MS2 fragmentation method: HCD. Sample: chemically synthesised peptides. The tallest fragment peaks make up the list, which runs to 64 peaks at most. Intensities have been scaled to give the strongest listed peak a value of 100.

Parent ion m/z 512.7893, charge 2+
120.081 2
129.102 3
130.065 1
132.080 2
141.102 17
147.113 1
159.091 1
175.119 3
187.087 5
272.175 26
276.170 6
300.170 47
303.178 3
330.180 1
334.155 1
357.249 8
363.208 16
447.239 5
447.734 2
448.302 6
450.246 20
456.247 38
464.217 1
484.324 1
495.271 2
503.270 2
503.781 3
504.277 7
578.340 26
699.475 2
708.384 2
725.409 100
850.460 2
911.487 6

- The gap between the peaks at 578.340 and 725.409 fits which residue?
  The difference is 147.069, which corresponds to phenylalanine (F), residue mass 147.068.

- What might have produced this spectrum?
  {"LWFKFQR": "99%"}

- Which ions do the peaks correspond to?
  725.409 y5 | 300.170 b2 | 456.247 y6^2 | 272.175 a2 | 578.340 y4 | 450.246 y3 | 363.208 y5^2 | 504.277 p-NH3^2 | 276.170 internal FK | 911.487 y6 | 447.239 b3 | 175.119 y1 | 503.781 p-H2O^2 | 303.178 y2 | 447.734 y6-NH3^2 | 850.460 b6 | 708.384 y5-NH3 | 120.081 imm. F | 159.091 imm. W | 334.155 internal WF

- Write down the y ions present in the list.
  y1, y2, y3, y4, y5 and y6.

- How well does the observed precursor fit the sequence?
  The expected m/z is 512.7900, making the error -1.3 ppm.